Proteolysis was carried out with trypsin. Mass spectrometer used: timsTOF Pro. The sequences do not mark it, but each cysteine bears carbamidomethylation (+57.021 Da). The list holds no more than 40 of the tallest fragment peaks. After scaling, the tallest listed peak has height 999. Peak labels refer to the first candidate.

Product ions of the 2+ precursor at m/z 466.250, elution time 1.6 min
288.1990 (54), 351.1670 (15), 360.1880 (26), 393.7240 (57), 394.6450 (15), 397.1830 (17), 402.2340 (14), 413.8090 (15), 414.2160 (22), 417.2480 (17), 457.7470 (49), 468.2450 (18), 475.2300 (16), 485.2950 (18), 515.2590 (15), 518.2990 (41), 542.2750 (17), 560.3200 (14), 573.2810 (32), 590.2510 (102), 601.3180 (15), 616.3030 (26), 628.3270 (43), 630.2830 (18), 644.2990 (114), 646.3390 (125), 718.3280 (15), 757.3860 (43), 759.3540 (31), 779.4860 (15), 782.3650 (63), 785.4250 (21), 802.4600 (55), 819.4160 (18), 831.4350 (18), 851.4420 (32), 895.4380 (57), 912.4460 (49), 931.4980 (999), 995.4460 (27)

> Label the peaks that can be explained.
y2 +LR 288.20
y3 +E 417.25
y4 +T 518.30
y5 +Q 646.34
y6 +R 802.46
b3 +ERQ 414.22
b4 +T 515.26
b5 +E 644.30
b6 +L 757.39
y6-17 785.43
b3-17 397.18
a5 616.30
precursor-17^2+ 457.75
precursor 931.50

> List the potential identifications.
ERQTELR
Estimated confidence: 99%
Not ruled out: none

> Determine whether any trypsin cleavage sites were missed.
1: after R2.

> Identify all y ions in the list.
y2, y3, y4, y5 and y6.

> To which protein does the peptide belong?
Topoisomerase-4 subunit A (SAMN05444388_105220, A0A1M5P390), residues 510 to 516 (shared; other genes: 1).

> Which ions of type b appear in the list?
b3, b4, b5 and b6.